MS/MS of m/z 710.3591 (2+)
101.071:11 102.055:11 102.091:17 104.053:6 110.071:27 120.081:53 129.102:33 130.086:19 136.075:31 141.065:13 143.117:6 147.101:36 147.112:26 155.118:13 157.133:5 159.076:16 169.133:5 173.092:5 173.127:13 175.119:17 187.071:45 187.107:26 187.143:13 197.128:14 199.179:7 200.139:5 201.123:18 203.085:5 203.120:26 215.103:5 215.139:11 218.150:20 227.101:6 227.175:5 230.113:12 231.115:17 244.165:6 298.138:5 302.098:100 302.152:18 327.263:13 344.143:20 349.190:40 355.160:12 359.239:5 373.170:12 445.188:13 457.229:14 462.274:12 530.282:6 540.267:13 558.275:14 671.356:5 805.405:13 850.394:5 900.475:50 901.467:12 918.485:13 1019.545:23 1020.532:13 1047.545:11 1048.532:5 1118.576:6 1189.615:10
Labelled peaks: 147.112: y1, 218.150: y2, 349.190: y3, 462.274: y4, 805.405: y7, 1019.545: y9, 187.071: b2, 302.098: b3, 129.102: y1-H2O, 130.086: y1-NH3, 200.139: y2-H2O, 201.123: y2-NH3, 900.475: y8-H2O, 901.467: y8-NH3, 159.076: a2, 344.143: int LDD, 457.229: int LDDL, 104.053: M immonium
Proposed peptide: ADDVTLDDLIMAK
Estimated confidence: 90%
Not ruled out: none found
Modified residues: none; Elemental formula: C60H102N14O23S; Protein match: 26S proteasome regulatory subunit 4 (PSMC1, P62191); Taxon: Homo sapiens; Neutral mass: 1418.704 Da; Residues the ladder does not order: A1-D2, T5-L6, D7-L9

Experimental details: Taxon: Homo sapiens. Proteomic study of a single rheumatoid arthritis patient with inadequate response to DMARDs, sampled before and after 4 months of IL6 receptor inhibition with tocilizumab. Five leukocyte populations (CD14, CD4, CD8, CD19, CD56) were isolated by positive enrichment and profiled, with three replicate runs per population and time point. The sample: clinical group: rheumatoid arthritis; material: CD8+ T cells; treatment: tocilizumab; time: 4 months; method: LC-MS/MS Q Exactive. These are HCD spectra.